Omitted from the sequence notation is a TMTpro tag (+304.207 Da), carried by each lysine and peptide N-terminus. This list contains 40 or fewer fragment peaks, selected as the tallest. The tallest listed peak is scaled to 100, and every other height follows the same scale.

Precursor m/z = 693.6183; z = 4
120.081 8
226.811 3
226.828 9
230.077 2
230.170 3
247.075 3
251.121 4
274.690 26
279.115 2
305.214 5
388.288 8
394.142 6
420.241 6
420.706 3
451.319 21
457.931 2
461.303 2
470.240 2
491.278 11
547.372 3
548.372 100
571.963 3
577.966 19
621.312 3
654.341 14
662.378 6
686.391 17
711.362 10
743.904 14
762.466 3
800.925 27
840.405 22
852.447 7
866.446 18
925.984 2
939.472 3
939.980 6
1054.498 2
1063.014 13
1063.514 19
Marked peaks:
m/z 451.319: y1
m/z 548.372: y2
m/z 274.690: y2²⁺
m/z 762.466: y4
m/z 420.241: b1
m/z 491.278: b2
m/z 654.341: b3
m/z 711.362: b4
m/z 840.405: b5
m/z 939.472: b6
m/z 686.391: b7²⁺
m/z 743.904: b8²⁺
m/z 800.925: b9²⁺
m/z 866.446: b10²⁺
m/z 939.980: b11²⁺
m/z 1063.014: b13²⁺
m/z 1054.498: b13-NH3²⁺
m/z 230.077: int DN
m/z 247.075: int MD
m/z 251.121: int MF-CO
m/z 279.115: int MF
m/z 394.142: int FMD
m/z 662.378: int KDN
m/z 120.081: imm(F)
m/z 305.214: tag ion
m/z 1063.514: b13²⁺+i
Candidate: DAYGEVKDNMFMDVPK (prob. 99%)
PTMs: only the fixed ones | Molecular formula: C105[13C]21H198N22[15N]6O36S2 | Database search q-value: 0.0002 | Precursor neutral mass: 2770.444 Da

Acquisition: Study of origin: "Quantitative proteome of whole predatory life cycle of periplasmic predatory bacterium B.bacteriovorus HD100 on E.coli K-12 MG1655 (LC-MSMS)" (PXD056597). The sample originates from Bdellovibrio bacteriovorus HD100. Cell pellets boiled in SDS/DTT, SP3 cleanup, trypsin digestion, TMTpro 18-plex labelling with pooled reference, high-pH reversed-phase prefractionation into 9 pools, nano-LC C18 DDA on Orbitrap with HCD. Experimental condition: strain: HD100 and K-12 MG1655; material: cell pellet; genotype: wild type; medium: Ca/HEPES buffer. Proteolytic enzyme: trypsin. Instrument | Orbitrap Fusion Lumos.